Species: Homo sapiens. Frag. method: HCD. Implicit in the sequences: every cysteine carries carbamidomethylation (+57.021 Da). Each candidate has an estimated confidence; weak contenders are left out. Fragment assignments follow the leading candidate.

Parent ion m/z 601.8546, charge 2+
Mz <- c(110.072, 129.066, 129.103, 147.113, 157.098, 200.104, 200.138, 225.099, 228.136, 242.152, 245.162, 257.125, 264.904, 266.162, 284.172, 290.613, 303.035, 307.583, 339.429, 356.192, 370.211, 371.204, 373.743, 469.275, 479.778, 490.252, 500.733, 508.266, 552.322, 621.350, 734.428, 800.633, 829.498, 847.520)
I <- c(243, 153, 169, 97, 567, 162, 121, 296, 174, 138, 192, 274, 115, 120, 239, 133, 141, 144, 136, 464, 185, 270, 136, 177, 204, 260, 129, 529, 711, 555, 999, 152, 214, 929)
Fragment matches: 147.113 -> y1 +K, 284.172 -> y2 +H, 371.204 -> y3 +S, 508.266 -> y4 +H, 621.350 -> y5 +L, 734.428 -> y6 +L, 847.520 -> y7 +I, 552.322 -> y10^2+ +GAQ, 157.098 -> b2 +VG, 228.136 -> b3 +A, 356.192 -> b4 +Q, 469.275 -> b5 +I, 266.162 -> y2-H2O, 490.252 -> y4-H2O, 829.498 -> y7-H2O, 479.778 -> y8-NH3^2+, 129.103 -> a2, 200.138 -> a3, 129.066 -> int. GA, 200.104 -> int. AQ, 225.099 -> int. HS, 242.152 -> int. QI, 257.125 -> int. GAQ, 370.211 -> int. GAQI, 110.072 -> immonium H
Suggested sequence: VGAQILLHSHK, probability 0.99
Modifications: none; Precursor mass error: +1.3 ppm; Cleavages seen: 10 of 10; Protein's organism: Homo sapiens; Stretches of unproven order: none